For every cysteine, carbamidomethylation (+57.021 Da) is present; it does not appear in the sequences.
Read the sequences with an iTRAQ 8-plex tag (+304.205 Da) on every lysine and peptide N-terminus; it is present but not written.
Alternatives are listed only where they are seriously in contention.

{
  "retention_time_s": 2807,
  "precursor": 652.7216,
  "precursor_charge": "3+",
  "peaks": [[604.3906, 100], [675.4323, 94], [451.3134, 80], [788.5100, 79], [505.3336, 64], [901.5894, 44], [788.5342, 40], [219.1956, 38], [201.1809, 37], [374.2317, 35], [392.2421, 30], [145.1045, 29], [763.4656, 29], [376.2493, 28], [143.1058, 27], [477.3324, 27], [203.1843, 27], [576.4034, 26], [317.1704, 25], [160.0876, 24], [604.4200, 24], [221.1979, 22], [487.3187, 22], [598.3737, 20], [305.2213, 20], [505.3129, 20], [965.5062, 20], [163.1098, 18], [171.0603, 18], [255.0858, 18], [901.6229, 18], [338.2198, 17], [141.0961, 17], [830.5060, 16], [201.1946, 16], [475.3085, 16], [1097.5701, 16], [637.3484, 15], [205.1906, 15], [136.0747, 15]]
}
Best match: SLVALLVETQM[Oxidation]K
Estimated confidence: high
Other possibilities: none found
Precursor mass error: -8.0 ppm
Share of listed intensity explained: 45%
Cleavages seen: 7 of 11
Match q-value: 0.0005
Ion assignments: 604.3906 [b3]; 675.4323 [b4]; 451.3134 [y1]; 788.5100 [b5]; 505.3336 [b2]; 901.5894 [b6]; 392.2421 [b1]; 477.3324 [a2]; 576.4034 [a3]; 487.3187 [b2-H2O]

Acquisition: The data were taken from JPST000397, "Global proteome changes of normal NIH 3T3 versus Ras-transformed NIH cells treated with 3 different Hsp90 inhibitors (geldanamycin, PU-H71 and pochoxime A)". The sample was sourced from Mus musculus. Cleavage enzyme: trypsin. Data acquired on TripleTOF 5600.